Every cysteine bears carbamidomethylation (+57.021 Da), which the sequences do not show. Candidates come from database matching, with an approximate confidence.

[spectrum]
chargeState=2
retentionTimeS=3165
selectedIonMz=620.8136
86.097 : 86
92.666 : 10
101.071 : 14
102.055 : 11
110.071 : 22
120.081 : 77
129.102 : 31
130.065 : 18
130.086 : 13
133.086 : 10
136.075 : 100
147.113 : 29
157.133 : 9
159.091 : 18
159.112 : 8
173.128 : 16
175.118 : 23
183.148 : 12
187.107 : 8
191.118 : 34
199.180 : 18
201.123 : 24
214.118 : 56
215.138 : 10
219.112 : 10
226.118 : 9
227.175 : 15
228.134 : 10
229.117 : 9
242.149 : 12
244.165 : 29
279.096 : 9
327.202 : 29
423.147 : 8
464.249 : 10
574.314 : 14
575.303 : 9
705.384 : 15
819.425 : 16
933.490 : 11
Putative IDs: {"SGYDILQGYPK": "firm, 99%"}
Chemical formula: C57H85N13O18
Calculated mass: 1239.6136 Da
Mass error: -0.7 ppm
Explained intensity: 40%
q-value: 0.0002
Precursor neutral mass: 1239.613 Da
Cleavage: one end was not made by the enzyme
Residues the ladder does not order: S1-Y3, L6-Q7, G8-Y9
Ion assignments: immonium L/I 86.10; immonium Q 101.07; y(1)-H2O 129.10; y(1)-NH3 130.09; immonium Y 136.08; y(1) 147.11; y(2) 244.17; b(4) 423.15; y(4) 464.25; y(6) 705.38; y(8) 933.49

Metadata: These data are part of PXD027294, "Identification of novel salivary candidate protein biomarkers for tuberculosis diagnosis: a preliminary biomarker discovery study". Species sampled: Homo sapiens. Recorded for this sample: material: saliva. Protease: trypsin. Run on Q Exactive, fragmented with HCD.